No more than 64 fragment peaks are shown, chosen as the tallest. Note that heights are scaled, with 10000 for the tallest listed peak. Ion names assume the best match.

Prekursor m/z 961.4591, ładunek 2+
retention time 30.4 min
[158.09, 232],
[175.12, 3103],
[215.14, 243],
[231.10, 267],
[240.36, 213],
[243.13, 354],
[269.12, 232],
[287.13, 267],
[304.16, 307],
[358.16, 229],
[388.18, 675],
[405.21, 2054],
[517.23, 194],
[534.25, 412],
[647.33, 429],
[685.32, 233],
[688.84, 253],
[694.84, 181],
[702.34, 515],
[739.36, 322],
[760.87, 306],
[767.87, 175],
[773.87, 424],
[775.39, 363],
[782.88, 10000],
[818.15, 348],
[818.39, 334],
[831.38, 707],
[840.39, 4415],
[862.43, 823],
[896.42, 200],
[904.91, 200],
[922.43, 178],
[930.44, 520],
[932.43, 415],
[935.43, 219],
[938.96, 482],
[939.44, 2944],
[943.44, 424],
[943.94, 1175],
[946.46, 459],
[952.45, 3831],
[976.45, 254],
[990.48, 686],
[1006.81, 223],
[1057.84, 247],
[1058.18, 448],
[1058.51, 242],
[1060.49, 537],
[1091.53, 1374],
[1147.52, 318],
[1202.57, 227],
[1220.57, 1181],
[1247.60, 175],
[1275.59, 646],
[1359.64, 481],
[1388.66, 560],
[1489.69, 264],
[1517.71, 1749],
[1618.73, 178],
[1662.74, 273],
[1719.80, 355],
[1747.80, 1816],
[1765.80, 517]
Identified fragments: 175.12 is y1, 304.16 is y2, 405.21 is y3, 534.25 is y4, 647.33 is y5, 775.39 is y6, 862.43 is y7, 990.48 is y8, 1091.53 is y9, 1220.57 is y10, 688.84 is y11 2+, 739.36 is y12 2+, 782.88 is y13 2+, 840.39 is y14 2+, 904.91 is y15 2+, 243.13 is b2, 358.16 is b3, 702.34 is b6, 831.38 is b7, 932.43 is b8, 1060.49 is b9, 1147.52 is b10, 1275.59 is b11, 1388.66 is b12, 694.84 is b12 2+, 1517.71 is b13, 1747.80 is b15, 158.09 is y1-NH3, 287.13 is y2-NH3, 388.18 is y3-NH3, 517.23 is y4-NH3, 1202.57 is y10-H2O, 1359.64 is y11-NH3, 773.87 is y13-H2O 2+, 685.32 is b6-NH3, 215.14 is a2, 1719.80 is a15, 952.45 is p-H2O 2+, 231.10 is int ET
Candidate: LEDSTRETQSQLETER
Confidence: high, 99%
Other candidates: none found
PTMs: none; Molecular formula: C76H128N24O34; Precursor error: +0.6 ppm; Explained intensity: 79%; Bonds covered: 15 of 15; Organism: Homo sapiens; Order not fixed by the main ion series: none

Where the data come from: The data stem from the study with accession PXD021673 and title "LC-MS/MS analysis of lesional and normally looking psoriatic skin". The sample was obtained from Homo sapiens. Label-free proteomics of skin biopsies comparing lesional and normally looking (uninvolved) skin of plaque psoriasis patients with skin of healthy volunteers. Each patient gave a paired lesional and uninvolved biopsy; volunteers gave one biopsy each (5 per group). Differentially expressed proteins were examined for metabolic changes and estrogen-responsive proteins. Experimental condition: material: healthy skin; clinical group: healthy volunteer. Digestion: trypsin. Which instrument and fragmentation? Q Exactive and HCD.